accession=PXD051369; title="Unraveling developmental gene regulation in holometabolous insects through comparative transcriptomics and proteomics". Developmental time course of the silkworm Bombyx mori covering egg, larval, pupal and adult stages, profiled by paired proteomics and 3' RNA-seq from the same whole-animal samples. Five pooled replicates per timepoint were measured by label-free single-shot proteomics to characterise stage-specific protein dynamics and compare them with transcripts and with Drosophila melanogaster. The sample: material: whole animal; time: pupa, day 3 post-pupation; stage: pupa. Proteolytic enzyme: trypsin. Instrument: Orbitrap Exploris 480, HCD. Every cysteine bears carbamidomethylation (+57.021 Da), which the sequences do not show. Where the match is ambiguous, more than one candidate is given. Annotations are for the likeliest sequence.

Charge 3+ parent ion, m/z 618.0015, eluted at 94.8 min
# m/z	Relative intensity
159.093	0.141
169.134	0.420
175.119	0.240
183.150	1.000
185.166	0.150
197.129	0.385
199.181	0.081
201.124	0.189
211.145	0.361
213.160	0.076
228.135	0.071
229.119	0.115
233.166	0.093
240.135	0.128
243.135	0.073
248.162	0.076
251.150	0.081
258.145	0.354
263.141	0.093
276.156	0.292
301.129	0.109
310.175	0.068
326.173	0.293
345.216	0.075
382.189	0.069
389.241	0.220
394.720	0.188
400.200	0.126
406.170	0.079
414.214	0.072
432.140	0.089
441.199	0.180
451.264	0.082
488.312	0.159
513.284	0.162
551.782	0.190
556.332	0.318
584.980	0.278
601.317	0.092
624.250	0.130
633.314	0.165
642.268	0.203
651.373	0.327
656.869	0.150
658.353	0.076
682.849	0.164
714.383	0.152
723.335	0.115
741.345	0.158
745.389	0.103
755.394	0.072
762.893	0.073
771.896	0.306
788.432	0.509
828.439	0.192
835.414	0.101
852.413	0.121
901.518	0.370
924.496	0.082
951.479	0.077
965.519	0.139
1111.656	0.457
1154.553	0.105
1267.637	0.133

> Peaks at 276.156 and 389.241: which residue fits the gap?
The residue mass of leucine or isoleucine (L/I) is 113.084, which matches the gap of 113.085.

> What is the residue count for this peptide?
It has 17 residues.

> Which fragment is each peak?
276.156 → y2 +EK
389.241 → y3 +I
488.312 → y4 +V
651.373 → y5 +Y
788.432 → y6 +H
394.720 → y6^2
901.518 → y7 +L
451.264 → y7^2
1111.656 → y9 +PI
556.332 → y9^2
656.869 → y12^2 +GGS
714.383 → y13^2 +D
771.896 → y14^2 +D
828.439 → y15^2 +L
584.980 → y16^3 +P
197.129 → b2 +VP
741.345 → b8
951.479 → b10 +PI
601.317 → b12^2 +LH
682.849 → b13^2 +Y
258.145 → y2-H2O
762.893 → y14-H2O^2
723.335 → b8-H2O
169.134 → a2
183.150 → int. PL-CO
185.166 → int. VI-CO
201.124 → int. LD-CO
211.145 → int. PL
213.160 → int. VI
229.119 → int. LD
243.135 → int. IE
251.150 → int. LH
263.141 → int. YV
301.129 → int. HY
326.173 → int. PLD
400.200 → int. HYV
414.214 → int. LHY
441.199 → int. PLDD
513.284 → int. LHYV

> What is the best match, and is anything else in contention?
VPLDDGGSPILHYVIEK (confidence 0.99)